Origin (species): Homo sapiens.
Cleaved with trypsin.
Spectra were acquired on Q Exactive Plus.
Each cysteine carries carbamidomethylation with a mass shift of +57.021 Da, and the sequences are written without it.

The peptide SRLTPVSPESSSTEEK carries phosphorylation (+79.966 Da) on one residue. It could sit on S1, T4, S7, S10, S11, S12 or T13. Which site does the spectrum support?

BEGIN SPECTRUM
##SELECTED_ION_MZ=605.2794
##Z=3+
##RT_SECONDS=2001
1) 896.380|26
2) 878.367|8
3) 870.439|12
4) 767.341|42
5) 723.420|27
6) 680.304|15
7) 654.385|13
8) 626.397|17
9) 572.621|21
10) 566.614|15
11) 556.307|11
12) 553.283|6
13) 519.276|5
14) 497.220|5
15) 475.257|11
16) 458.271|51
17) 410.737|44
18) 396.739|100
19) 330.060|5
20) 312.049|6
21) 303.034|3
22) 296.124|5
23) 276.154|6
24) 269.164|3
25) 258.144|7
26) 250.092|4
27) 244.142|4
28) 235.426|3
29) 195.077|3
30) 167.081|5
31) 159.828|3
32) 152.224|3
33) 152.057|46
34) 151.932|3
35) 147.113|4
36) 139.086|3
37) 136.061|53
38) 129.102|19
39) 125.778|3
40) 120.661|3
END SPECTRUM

S7 carries the modification: SRLTPVS[Phospho]PESSSTEEK. Supporting ion data: b4 at 458.271 and b6 at 654.385. Fit: S7, not T4. The ion evidence from y9²⁺ at 497.220, y7 at 767.341 and y8 at 896.380 matches a modified S7 and not a modification on S10. y9²⁺ at 497.220, y7 at 767.341 and y8 at 896.380 can be matched with the modification on S7, but not with it on S11.

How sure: 99%
Peak identities:
458.271 → b4
410.737 → b8-H3PO4²⁺
767.341 → y7
723.420 → b7-H3PO4
896.380 → y8
572.621 → p-H3PO4³⁺
129.102 → y1-H2O
626.397 → a6
680.304 → y6
654.385 → b6
475.257 → b9-H3PO4²⁺
878.367 → y8-H2O
258.144 → y2-H2O
276.154 → y2
497.220 → y9²⁺
244.142 → b2
147.113 → y1
269.164 → b5-H2O²⁺